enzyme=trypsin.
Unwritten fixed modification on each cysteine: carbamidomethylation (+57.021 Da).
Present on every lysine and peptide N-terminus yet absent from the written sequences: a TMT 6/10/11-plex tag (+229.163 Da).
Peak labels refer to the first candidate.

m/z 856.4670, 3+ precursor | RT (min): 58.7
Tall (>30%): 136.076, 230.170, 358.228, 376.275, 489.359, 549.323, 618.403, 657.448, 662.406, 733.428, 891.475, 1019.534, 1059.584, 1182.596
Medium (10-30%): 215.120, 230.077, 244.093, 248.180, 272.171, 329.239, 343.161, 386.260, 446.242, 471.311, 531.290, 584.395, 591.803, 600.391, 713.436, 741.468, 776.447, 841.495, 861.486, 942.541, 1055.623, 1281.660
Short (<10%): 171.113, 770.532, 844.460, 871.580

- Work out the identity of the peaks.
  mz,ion
376.275,y1 +K
489.359,y2 +L
618.403,y3 +E
733.428,y4 +D
861.486,y5 +Q
1059.584,y7 +PT
329.239,b1 +V
386.260,b2 +G
549.323,b3 +Y
662.406,b4 +I
776.447,b5 +N
891.475,b6 +D
1019.534,b7 +Q
1182.596,b8 +Y
1281.660,b9 +V
600.391,y3-H2O
844.460,y5-NH3
230.077,internal ND
244.093,internal DQ
343.161,internal IND
136.076,immonium Y
230.170,cleaved tag

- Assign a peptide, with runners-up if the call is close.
    VGYINDQYVLNPTQDELK | very strong, 99%
Looks chimeric with: QLLEQTLPAIK, charge 2, m/z 856.54; its peaks: b2 471.311, b3 584.395, y4 657.448, b4 713.436, y5 770.532, b5 841.495, y6 871.580, b6 942.541, b7 1055.623